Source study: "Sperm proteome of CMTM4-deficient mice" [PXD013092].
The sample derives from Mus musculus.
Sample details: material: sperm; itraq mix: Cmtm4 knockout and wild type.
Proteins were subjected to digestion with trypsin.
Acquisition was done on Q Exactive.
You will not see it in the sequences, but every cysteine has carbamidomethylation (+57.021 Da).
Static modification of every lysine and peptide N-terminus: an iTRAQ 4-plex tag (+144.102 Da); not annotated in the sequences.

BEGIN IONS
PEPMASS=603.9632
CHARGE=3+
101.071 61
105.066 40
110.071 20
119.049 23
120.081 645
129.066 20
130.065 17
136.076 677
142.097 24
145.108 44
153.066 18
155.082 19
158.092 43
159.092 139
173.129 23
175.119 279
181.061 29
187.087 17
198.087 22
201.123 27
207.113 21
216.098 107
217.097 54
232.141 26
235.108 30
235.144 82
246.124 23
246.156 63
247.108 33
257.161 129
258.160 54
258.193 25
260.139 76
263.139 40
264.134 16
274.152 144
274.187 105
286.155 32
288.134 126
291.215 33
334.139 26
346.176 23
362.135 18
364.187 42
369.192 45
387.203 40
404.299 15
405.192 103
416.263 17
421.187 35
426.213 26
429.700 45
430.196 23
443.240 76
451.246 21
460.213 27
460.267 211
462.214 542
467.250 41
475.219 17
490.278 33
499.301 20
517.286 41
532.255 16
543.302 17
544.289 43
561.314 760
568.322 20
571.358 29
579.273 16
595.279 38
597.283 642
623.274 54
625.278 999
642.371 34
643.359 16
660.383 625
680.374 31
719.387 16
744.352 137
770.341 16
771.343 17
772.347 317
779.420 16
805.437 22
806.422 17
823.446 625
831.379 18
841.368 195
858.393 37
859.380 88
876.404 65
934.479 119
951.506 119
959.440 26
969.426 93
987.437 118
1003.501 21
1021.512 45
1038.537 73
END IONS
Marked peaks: 175.119 y1+ +R, 274.187 y2+ +V, 460.267 y3+ +W, 561.314 y4+ +T, 660.383 y5+ +V, 823.446 y6+ +Y, 951.506 y7+ +Q, 1038.537 y8+ +S, 274.152 b1+ +E, 405.192 b2+ +M, 462.214 b3+ +G, 625.278 b4+ +Y, 772.347 b5+ +F, 859.380 b6+ +S, 987.437 b7+ +Q, 158.092 y1-NH3+, 257.161 y2-NH3+, 443.240 y3-NH3+, 543.302 y4-H2O+, 544.289 y4-NH3+, 642.371 y5-H2O+, 643.359 y5-NH3+, 805.437 y6-H2O+, 806.422 y6-NH3+, 934.479 y7-NH3+, 467.250 y7-H2O++, 1021.512 y8-NH3+, 841.368 b6-H2O+, 969.426 b7-H2O+, 246.156 a1+, 597.283 a4+, 744.352 a5+, 831.379 a6+, 959.440 a7+, 173.129 int VT-CO, 198.087 int SQ-H2O, 201.123 int VT, 207.113 int FS-CO, 216.098 int SQ, 217.097 int FS-H2O, 235.108 int FS, 235.144 int YV-CO, 258.160 int WV-CO, 260.139 int TW-CO, 263.139 int YV, 286.155 int WV, 288.134 int TW, 346.176 int YVT-H2O, 364.187 int YVT, 369.192 int VTW-H2O, 387.203 int VTW, 101.071 Imm-Q, 120.081 Imm-F, 136.076 Imm-Y, 159.092 Imm-W, 145.108 whole tag
First choice: EMGYFSQYVTWVR
ID confidence: firm, 99%
Could also be: none
Mods: only the fixed ones
Chemical formula: C82[13C]3H120N19[15N]O22S
Mass error: -0.0 ppm
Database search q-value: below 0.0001
Organism: Mus musculus
Precursor neutral mass: 1808.868 Da
Residues whose order the peaks leave open: none